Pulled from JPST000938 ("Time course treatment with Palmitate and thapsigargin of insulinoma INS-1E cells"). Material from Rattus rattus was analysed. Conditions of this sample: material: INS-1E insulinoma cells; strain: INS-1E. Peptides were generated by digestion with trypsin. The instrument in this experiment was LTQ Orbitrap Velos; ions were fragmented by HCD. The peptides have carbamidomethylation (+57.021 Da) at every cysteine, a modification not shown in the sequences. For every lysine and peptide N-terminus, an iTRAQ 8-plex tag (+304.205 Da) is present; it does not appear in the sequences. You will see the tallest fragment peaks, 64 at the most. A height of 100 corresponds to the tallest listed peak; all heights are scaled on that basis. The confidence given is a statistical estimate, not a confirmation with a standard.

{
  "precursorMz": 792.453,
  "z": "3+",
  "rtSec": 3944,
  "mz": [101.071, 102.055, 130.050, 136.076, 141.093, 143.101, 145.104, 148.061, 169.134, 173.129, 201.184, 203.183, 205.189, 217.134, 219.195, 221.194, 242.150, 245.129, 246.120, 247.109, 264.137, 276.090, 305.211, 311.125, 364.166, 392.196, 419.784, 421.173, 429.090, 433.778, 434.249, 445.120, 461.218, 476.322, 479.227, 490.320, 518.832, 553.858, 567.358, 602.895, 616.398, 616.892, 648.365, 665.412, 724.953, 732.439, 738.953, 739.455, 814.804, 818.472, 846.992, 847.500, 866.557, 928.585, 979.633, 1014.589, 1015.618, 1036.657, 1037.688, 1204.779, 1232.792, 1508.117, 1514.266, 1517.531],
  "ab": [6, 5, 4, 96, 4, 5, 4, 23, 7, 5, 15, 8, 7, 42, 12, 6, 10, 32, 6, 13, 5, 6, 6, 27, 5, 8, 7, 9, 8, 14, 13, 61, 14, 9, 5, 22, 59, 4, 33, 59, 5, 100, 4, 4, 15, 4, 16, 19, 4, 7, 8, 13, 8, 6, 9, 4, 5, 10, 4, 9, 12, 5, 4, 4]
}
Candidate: EKLGPVPFFSLLQYE, high, 99%
Modifications: only the fixed ones
Elemental formula: C100[13C]14H175N23[15N]2O29
Bond coverage: 10 of 14
Order not shown by the fragments: F9-Q13
Peaks accounted for: 616.892 [b6++], 136.076 [immonium Y], 518.832 [b4++], 217.134 [int. PF-CO], 567.358 [b5++], 245.129 [int. PF], 311.125 [y2], 148.061 [y1], 490.320 [b3++], 739.455 [b8++ isotope], 738.953 [b8++], 433.778 [b2++], 847.500 [b10-NH3++], 434.249 [b1], 1232.792 [b6], 1036.657 [b4], 242.150 [int. LQ], 979.633 [b3], 421.173 [y3-H2O], 1204.779 [a6], 866.557 [b2], 392.196 [int. PFF], 846.992 [b10-H2O++], 305.211 [cleaved tag], 101.071 [immonium Q], 479.227 [int. PFFS], 102.055 [immonium E], 665.412 [b7++], 130.050 [y1-H2O]